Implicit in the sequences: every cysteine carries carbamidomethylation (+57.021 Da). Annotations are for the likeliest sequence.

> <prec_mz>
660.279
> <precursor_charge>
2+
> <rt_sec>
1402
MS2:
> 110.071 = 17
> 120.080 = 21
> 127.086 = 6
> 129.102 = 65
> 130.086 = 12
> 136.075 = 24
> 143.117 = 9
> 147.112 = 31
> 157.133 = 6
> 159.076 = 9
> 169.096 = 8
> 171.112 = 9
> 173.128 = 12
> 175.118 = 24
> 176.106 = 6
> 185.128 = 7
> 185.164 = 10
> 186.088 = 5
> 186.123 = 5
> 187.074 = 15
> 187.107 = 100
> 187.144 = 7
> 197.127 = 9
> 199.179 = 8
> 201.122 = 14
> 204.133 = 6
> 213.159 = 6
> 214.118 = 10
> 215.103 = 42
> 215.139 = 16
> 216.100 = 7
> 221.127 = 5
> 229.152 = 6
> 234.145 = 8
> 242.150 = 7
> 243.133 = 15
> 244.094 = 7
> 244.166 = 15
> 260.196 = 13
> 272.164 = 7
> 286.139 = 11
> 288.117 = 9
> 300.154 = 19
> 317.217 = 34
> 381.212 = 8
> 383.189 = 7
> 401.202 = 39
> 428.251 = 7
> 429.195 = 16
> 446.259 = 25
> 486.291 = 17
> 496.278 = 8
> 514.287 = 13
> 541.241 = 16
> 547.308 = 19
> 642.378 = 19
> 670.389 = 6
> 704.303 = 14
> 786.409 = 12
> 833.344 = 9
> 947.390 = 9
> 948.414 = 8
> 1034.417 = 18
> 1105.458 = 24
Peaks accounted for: {"147.112": "y(1)+ +K", "234.145": "y(2)+ +S", "381.212": "y(3)+ +F", "541.241": "y(4)+ +C", "704.303": "y(5)+ +Y", "833.344": "y(6)+ +E", "947.390": "y(7)+ +N", "1034.417": "y(8)+ +S", "1105.458": "y(9)+ +A", "215.103": "b(2)+ +DV", "286.139": "b(3)+ +A", "129.102": "y(1)-H2O+", "130.086": "y(1)-NH3+", "187.107": "a(2)+", "120.080": "imm. F", "136.075": "imm. Y"}
Candidates, best first:
* DVASNEYCFSK (prob. 99%)
Modifications: only the fixed ones | Monoisotopic mass: 1318.5500 Da | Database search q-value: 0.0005 | Specificity: one end was not made by the enzyme

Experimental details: Ex vivo fecal microbiota cultured with drugs; proteins trypsin-digested; label-free nanoLC-MS/MS on C18 tip column, 1 h gradient, Orbitrap Exploris 480, DDA top-15 HCD. Sample conditions: organism: human gut metagenome; material: feces (ex vivo cultured gut microbiota). Digestion enzyme: trypsin. Spectra were recorded on Orbitrap Exploris 480 using HCD fragmentation.